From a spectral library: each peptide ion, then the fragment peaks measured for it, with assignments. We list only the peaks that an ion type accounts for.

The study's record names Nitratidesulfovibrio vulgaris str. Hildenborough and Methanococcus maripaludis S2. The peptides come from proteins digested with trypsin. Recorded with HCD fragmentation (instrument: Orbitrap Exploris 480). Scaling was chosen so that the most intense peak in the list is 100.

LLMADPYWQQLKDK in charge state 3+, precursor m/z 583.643
104.05[17] immonium M / 129.10[8] y1-18 / 136.08[8] immonium Y / 147.11[8] y1 / 159.09[8] immonium W / 175.09[11] internal MA-28 /
199.18[82] a2 / 203.09[10] internal MA / 217.14[17] internal LM-28 / 227.18[35] b2 / 233.13[11] internal PY-28 / 245.13[7] internal LM /
261.12[7] internal PY / 262.14[15] y2 / 318.11[19] internal MAD / 376.15[4] internal DPY / 390.24[11] y3 / 503.32[6] y4 /
554.80[7] y8^2 / 594.81[5] y9-17^2 / 603.32[100] y9^2 / 631.38[8] y5 / 660.83[24] y10^2 / 696.35[16] y11^2 /
742.42[7] y6-17 / 759.44[17] y6 / 761.87[34] y12^2 / 818.42[9] y13^2 / 945.52[29] y7 / 1108.58[10] y8 /
1205.63[32] y9 / 1320.66[6] y10
Conf.: 99%

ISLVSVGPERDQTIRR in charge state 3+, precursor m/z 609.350
173.13[14] a2 / 175.12[43] y1 / 201.12[22] b2 / 296.20[33] b3-18 / 337.21[13] y5^2 / 542.64[20] y14^3 /
571.65[16] y15^3 / 585.82[11] y9^2 / 614.33[40] y10^2 / 663.87[18] y11^2 / 698.38[20] y12-18^2 / 698.88[26] y12-17^2 /
707.38[100] y12^2 / 748.41[18] b14^2 / 756.92[55] y13^2 / 804.95[11] y14-17^2 / 813.46[34] y14^2 / 847.97[18] y15-18^2 /
856.98[62] y15^2
Conf.: 99%

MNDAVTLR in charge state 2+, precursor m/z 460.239
104.05[90] immonium M / 173.13[9] internal VT-28 / 175.12[42] y1 / 201.13[11] internal VT / 229.07[12] b2-17 / 230.08[10] internal ND /
246.09[16] b2 / 301.12[9] internal NDA / 344.09[12] b3-17 / 361.12[16] b3 / 389.25[50] y3 / 415.13[9] b4-17 /
488.32[63] y4 / 559.36[58] y5 / 674.39[100] y6 / 771.41[21] y7-17 / 788.43[96] y7
Conf.: 99%

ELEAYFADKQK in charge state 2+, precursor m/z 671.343
102.06[28] a1 / 120.08[7] immonium F / 129.10[22] y1-18 / 136.08[15] immonium Y / 147.11[12] y1 / 201.09[20] internal EA /
215.14[98] a2 / 225.12[33] b2-18 / 243.13[45] b2 / 244.13[8] internal DK / 257.16[7] y2-18 / 258.14[8] y2-17 /
275.17[9] y2 / 354.17[46] b3-18 / 364.15[7] internal EAY / 372.18[30] b3 / 403.27[30] y3 / 425.21[36] b4-18 /
443.22[18] b4 / 450.24[10] y7^2 / 462.24[8] internal FADK / 485.76[15] y8^2 / 518.30[19] y4 / 541.27[19] y9-18^2 /
550.28[25] y9^2 / 588.27[9] b5-18 / 589.33[47] y5 / 606.82[12] y10^2 / 662.34[54] p-18^2 / 736.40[100] y6 /
899.47[85] y7 / 970.50[77] y8 / 1081.53[16] y9-18 / 1099.55[67] y9
Conf.: 99%

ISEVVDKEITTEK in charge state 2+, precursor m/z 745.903
102.06[9] immonium E / 129.10[13] y1-18 / 130.09[6] y1-17 / 147.11[20] y1 / 173.13[13] a2 / 183.11[13] b2-18 /
201.12[23] b2 / 217.08[11] internal SE / 258.15[8] y2-18 / 276.16[11] y2 / 312.16[45] b3-18 / 316.15[17] internal SEV /
330.17[35] b3 / 377.20[15] y3 / 401.24[17] a4 / 415.22[12] internal SEVV / 429.24[31] b4 / 478.25[25] y4 /
531.79[12] y9^2 / 581.32[35] y10^2 / 591.34[13] y5 / 636.84[14] y11-18^2 / 643.33[7] b6 / 645.84[38] y11^2 /
680.35[7] y12-18^2 / 689.36[100] y12^2 / 720.38[21] y6 / 736.90[28] p-18^2 / 848.47[27] y7 / 900.47[11] b8 /
963.50[73] y8 / 1013.55[12] b9 / 1044.56[6] y9-18 / 1062.57[89] y9 / 1114.61[8] b10 / 1161.64[28] y10 /
1290.68[19] y11 / 1377.71[12] y12
Conf.: 99%